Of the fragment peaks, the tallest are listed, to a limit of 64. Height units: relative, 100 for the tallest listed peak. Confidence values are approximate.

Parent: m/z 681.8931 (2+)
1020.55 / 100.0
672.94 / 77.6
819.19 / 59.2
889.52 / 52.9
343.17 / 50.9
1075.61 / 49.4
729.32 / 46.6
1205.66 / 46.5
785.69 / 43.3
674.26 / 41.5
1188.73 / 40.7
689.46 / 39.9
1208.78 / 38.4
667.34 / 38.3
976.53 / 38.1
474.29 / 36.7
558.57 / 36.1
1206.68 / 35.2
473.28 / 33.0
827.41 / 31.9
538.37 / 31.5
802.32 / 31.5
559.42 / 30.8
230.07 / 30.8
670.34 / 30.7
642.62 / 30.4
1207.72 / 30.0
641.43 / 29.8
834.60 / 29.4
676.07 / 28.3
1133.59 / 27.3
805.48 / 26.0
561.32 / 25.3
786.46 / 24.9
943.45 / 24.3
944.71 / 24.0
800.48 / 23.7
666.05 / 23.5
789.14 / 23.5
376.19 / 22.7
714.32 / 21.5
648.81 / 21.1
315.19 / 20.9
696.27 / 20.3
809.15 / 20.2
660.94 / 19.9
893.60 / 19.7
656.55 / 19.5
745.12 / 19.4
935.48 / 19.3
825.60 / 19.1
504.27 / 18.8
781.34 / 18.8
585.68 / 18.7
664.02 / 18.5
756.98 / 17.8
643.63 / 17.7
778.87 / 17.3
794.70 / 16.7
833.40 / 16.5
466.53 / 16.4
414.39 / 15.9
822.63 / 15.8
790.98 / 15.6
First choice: (+229.16)-LMSIMGNVLR
Confidence: 99%
Modifications: a TMT 6/10/11-plex tag on the N-terminus | Monoisotopic mass: 1361.7726 Da | Error: -0.7 ppm | Intensity explained: 31% | Backbone bonds with an ion: 8 of 9 | Protein's organism: Homo sapiens
Annotation: y9 = 1020.55; p-H2O++ = 672.94; y8 = 889.52; b1 = 343.17; b8 = 1075.61; b9 = 1188.73; y6 = 689.46; b7 = 976.53; b2 = 474.29; y7 = 802.32; b5 = 805.48; b3 = 561.32; a1 = 315.19

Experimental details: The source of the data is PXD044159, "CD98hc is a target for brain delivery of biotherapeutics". The analysed material came from Homo sapiens. The protease used was trypsin. Instrument and fragmentation method: Orbitrap Fusion, CID. Expect fragment mass errors of up to 0.5 m/z.